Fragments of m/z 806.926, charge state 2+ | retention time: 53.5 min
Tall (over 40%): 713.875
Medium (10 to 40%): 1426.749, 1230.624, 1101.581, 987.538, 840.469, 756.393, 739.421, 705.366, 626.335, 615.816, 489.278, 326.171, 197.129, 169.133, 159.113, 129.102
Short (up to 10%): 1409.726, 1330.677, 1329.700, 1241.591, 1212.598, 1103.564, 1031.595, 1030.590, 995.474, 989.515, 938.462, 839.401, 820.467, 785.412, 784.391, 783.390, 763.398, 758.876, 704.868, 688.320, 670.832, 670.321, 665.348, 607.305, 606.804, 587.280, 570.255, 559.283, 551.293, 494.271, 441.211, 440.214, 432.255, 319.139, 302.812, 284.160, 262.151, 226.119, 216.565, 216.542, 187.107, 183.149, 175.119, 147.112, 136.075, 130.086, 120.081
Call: SVPVENFTIHGGLSR 99%
Modifications: none
Formula: C71H113N21O22
Matched intensity: 77%
Protein match: 2-oxoglutarate dehydrogenase complex component E1 (Ogdh, Q60597)
Protein positions: 623-637
Species: Mus musculus
Order not fixed by the main ion series: S1-V2, G12-L13
Assigned peaks: F immonium at 120.081; a2 at 159.113; int. VP-CO at 169.133; y1 at 175.119; b2 at 187.107; int. VP at 197.129; y2 at 262.151; b3 at 284.160; int. PVE at 326.171; y4 at 432.255; int. PVEN at 440.214; y5 at 489.278; y9++ at 494.271; y10++ at 551.293; int. PVENF at 587.280; y11-H2O++ at 606.804; y11-NH3++ at 607.305; y11++ at 615.816; y6 at 626.335; y12++ at 665.348; y13-H2O++ at 704.868; y13-NH3++ at 705.366; y13++ at 713.875; y7 at 739.421; y8 at 840.469; y9 at 987.538; y10 at 1101.581; y11 at 1230.624; y12 at 1329.700; y13-NH3 at 1409.726; y13 at 1426.749

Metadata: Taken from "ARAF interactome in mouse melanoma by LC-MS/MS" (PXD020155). The analysed material came from Mus musculus. NP40 lysis; anti-ARAF immunoprecipitation with protein-A magnetic beads; on-bead trypsin/LysC digestion; C18 StageTip desalting; nanoLC on a 50 cm C18 column; Q Exactive HF-X, data-dependent top-20 HCD, label-free. Peptides were generated by digestion with trypsin. The peptide ions were fragmented by HCD; the mass spectrometer was Q Exactive HF-X.